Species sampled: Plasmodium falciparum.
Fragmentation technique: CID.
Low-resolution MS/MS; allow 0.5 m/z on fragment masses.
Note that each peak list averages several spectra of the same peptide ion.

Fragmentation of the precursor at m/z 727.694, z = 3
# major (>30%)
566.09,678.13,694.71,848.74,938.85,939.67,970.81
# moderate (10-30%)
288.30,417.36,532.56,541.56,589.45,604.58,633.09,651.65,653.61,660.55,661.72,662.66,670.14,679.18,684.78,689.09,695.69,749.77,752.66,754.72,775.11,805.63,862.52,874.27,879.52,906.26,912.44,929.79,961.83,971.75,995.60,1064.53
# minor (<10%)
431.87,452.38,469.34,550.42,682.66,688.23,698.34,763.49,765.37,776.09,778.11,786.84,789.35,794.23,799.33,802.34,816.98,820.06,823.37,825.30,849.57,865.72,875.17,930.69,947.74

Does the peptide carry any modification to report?
None to report.

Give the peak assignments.
288.30: y2
417.36: y3
566.09: y14³⁺
589.45: y10²⁺
653.61: y11²⁺
660.55: y5 or b11²⁺
775.11: y13²⁺
848.74: y14²⁺
862.52: y7
906.26: y15²⁺
947.74: b16²⁺
970.81: y16²⁺
1064.53: y9

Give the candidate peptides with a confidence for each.
QLEDFKDKISDSDKDELR - almost certain

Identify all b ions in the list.
b16.

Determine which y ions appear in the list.
y2, y3, y7, y9, y10, y11, y13, y14, y15 and y16.